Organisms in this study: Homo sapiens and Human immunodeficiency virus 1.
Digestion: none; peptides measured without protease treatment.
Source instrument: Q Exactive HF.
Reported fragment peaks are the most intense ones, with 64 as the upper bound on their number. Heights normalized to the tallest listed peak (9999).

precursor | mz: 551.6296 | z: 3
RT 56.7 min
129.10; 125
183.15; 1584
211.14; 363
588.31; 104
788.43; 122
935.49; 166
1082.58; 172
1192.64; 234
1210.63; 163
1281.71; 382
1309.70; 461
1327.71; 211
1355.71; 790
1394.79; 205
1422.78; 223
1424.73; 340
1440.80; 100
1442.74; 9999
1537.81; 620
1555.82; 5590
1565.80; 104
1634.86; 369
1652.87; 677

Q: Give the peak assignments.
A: y5 588.31 | y7 788.43 | y8 935.49 | y10 1192.64 | y11 1355.71 | y12 1442.74 | y13 1555.82 | b2 211.14 | y12-H2O 1424.73 | y13-H2O 1537.81 | a2 183.15 | p 1652.87

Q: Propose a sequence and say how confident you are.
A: PLSYTRFSLARQVD (99%)

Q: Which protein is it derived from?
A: Transferrin receptor protein 1 (TFRC, P02786, Homo sapiens), residues 17 to 30.

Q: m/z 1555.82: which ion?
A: m/z 1555.82 is due to y13, that is, the last 13 residues (LSYTRFSLARQVD), charge 1+.

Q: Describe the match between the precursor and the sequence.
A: theoretical_mz=551.6300; error=-0.7 ppm.